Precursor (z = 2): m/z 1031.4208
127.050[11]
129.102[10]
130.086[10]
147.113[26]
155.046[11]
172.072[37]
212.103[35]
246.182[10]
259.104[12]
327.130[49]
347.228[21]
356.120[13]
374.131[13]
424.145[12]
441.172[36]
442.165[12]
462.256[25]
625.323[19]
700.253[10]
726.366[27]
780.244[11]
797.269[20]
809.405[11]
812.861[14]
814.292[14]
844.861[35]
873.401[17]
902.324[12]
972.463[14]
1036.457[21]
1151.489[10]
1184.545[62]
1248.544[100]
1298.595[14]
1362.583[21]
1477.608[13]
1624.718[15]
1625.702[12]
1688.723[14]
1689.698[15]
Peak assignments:
ion	m/z
y1 +K	147.113
y2 +V	246.182
y3 +T	347.228
y4 +D	462.256
y5 +Y	625.323
y6 +T	726.366
y7 +M(ox)	873.401
y8 +Y	1036.457
y9 +D	1151.489
y10 +P	1248.544
y11 +N	1362.583
y12 +D	1477.608
y14 +PN	1688.723
y14^2+	844.861
b2 +GN	172.072
b3 +S	259.104
b4 +D	374.131
b7 +PND	700.253
b8 +N	814.292
y1-H2O	129.102
y1-NH3	130.086
y7-CH4SO	809.405
y8-CH4SO	972.463
y10-CH4SO	1184.545
y11-CH4SO	1298.595
y14-CH4SO	1624.718
y14-CH4SO^2+	812.861
b2-NH3	155.046
b4-H2O	356.120
b8-NH3	797.269
internal-PN	212.103
internal-DPN	327.130
internal-PNDN	441.172
Candidates, best first:
- GNSDPNDNPDYM(ox)TYDTVK (confidence 0.99)
Modifications: oxidation on M12 | Theoretical neutral mass: 2060.8269 Da | Error: +0.1 ppm | Residues the ladder does not order: G1-N2, P5-N6

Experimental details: Recorded for this sample: organism: Metallosphaera javensis and Candidatus Micrarchaeota ARM-1; material: whole cells; treatment: co-culture with symbiont ARM-1. Proteins were proteolysed with trypsin. Acquisition details: instrument Orbitrap Exploris 480, fragmentation HCD.